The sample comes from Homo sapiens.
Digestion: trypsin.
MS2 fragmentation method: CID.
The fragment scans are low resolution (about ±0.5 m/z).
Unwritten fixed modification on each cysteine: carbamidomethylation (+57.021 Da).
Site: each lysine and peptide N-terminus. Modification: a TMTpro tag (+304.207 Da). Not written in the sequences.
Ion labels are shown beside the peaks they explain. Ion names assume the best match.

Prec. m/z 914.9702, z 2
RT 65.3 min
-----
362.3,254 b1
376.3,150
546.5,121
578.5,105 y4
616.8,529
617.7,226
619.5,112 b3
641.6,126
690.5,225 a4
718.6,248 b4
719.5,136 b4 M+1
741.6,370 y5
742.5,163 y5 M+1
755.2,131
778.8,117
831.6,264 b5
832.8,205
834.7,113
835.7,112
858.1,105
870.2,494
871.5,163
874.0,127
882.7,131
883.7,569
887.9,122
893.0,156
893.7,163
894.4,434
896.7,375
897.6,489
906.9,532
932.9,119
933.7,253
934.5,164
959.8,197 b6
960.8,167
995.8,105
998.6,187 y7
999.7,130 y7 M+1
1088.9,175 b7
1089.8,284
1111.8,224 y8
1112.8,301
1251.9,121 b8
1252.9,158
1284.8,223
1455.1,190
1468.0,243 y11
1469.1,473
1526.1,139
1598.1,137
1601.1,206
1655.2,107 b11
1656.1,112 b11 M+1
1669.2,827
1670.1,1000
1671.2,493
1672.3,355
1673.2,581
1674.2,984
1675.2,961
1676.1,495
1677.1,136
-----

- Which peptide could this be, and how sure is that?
  GPCVLQEYQQFR
Probability: 0.99
Competing matches: -